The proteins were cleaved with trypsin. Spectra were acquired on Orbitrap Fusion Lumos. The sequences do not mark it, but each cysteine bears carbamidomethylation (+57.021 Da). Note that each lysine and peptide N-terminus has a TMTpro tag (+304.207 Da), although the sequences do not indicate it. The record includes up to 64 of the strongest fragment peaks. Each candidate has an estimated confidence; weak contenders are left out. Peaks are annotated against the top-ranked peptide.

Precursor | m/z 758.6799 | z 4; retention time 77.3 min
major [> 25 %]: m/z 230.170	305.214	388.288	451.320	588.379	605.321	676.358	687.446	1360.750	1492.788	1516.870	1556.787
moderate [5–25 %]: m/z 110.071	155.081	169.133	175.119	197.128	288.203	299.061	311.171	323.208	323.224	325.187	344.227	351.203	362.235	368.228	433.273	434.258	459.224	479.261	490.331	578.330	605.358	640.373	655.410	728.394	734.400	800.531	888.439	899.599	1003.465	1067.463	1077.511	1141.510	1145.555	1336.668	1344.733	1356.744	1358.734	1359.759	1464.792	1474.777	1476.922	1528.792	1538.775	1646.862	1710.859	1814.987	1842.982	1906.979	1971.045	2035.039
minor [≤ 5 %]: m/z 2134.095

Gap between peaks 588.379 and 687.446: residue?
Gap 99.067: valine (V), residue mass 99.068.

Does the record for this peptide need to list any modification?
Yes, oxidation on M6.

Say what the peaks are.
451.320,y1 +K
588.379,y2 +H
687.446,y3 +V
344.227,y3++
800.531,y4 +L
899.599,y5 +V
1476.922,y11
362.235,b1 +G
433.273,b2 +A
605.321,b4 +GD
676.358,b5 +A
888.439,b7-CH4SO
1538.775,b10-NH3
325.187,internal PVQ
351.203,internal PGPV
479.261,internal PGPVQ
578.330,internal PGPVQV
110.071,imm(H)
305.214,cleaved tag

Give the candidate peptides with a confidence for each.
GAGDAM(ox)ENGKPGPVQVVLVHK
Reliability: 85%
Close rivals: GAGDAMENGKP(ox)GPVQVVLVHK 5%
Too few site-determining ions to place the modification firmly.